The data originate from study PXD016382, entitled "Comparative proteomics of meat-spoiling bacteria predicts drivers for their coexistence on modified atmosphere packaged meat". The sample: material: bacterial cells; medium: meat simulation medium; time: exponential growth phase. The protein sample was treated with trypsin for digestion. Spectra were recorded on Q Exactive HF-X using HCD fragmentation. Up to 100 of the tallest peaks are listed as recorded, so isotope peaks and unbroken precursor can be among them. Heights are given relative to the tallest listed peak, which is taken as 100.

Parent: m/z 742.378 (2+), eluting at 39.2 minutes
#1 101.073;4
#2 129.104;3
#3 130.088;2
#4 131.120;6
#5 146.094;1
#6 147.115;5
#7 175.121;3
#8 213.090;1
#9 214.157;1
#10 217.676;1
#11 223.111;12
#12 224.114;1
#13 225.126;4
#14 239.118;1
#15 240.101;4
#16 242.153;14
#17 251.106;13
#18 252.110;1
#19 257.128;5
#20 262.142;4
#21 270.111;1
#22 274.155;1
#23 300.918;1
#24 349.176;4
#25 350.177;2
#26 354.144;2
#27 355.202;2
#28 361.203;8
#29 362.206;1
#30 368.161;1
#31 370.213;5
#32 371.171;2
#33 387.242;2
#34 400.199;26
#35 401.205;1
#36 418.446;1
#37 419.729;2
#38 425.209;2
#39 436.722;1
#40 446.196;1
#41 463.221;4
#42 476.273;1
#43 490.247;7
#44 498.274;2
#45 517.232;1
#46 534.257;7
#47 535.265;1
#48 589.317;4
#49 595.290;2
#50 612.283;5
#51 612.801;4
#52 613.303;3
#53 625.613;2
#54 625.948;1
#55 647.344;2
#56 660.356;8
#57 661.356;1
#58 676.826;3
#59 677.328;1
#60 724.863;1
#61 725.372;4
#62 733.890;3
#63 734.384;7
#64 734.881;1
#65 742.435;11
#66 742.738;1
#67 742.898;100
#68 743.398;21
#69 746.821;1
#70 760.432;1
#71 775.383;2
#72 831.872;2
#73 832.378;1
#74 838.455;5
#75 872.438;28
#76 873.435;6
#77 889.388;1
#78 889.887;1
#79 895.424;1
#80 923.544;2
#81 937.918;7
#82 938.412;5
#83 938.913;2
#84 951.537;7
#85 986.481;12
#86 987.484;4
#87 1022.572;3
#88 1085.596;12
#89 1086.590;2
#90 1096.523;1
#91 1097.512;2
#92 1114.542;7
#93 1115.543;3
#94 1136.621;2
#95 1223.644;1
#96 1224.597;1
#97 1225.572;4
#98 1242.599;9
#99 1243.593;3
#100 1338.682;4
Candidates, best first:
1. LQQQNPDAVEWR	high
Elemental formula: C64H98N20O21 | Monoisotopic mass: 1482.7215 Da | Cleavages seen: 10 of 11 | Organism: Leuconostoc gelidum | Neutral mass: 1482.741 Da | Stretches of unproven order: L1-Q2
What each peak is: 101.073 [Imm-Q], 175.121 [y1], 214.157 [a2], 225.126 [b2-NH3], 242.153 [b2], 361.203 [y2], 362.206 [y2 13C], 370.213 [b3], 371.171 [int. QQN], 436.722 [y7++], 490.247 [y3], 498.274 [b4], 589.317 [y4], 595.290 [b5-NH3], 612.801 [y10-H2O++], 613.303 [y10-H2O++ 13C], 660.356 [y5], 661.356 [y5 13C], 676.826 [y11-H2O++], 677.328 [y11-H2O++ 13C], 775.383 [y6], 872.438 [y7], 873.435 [y7 13C], 986.481 [y8], 987.484 [y8 13C], 1096.523 [y9-H2O], 1097.512 [y9-NH3], 1114.542 [y9], 1115.543 [y9 13C], 1224.597 [y10-H2O], 1225.572 [y10-NH3], 1242.599 [y10], 1243.593 [y10 13C]